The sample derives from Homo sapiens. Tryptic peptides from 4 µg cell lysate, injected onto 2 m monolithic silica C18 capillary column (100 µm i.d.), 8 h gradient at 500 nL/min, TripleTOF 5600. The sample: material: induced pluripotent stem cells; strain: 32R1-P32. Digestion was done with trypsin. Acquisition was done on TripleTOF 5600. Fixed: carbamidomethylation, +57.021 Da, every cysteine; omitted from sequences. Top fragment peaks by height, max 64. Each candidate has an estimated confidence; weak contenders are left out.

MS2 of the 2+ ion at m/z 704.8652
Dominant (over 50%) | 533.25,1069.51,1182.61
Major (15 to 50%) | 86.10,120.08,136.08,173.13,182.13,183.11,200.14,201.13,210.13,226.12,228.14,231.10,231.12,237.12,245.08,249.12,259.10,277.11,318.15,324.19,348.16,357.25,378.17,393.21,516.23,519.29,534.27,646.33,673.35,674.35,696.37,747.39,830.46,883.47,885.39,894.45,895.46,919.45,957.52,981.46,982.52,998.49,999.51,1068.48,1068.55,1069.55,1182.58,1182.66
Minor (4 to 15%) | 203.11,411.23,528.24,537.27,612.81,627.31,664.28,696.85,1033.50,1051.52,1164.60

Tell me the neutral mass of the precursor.
First m/z − 1.00728, then × 2: 1407.716 Da.

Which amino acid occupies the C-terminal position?
That is arginine (R).

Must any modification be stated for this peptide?
No, there is none to report.

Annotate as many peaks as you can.
533.25 y4 | 747.39 y6 | 200.14 a2 | 86.10 imm(L/I) | 324.19 b3-NH3 | 516.23 y4-NH3 | 981.46 y8 | 894.45 y7 | 646.33 y5 | 228.14 b2 | 120.08 imm(F) | 411.23 b4-NH3

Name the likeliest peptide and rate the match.
QVLSSFTLPTCR
How sure: 0.99

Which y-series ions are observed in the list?
y4, y5, y6, y7 and y8.

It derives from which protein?
Vertnin (VRTN, Q9H8Y1), residues 36 to 47.

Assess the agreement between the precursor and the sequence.
Against the calculated m/z of 704.8663, the error is -1.6 ppm.

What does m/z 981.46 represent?
The ion observed at m/z 981.46 is y8. It represents the last 8 residues (SFTLPTCR), charge 1+.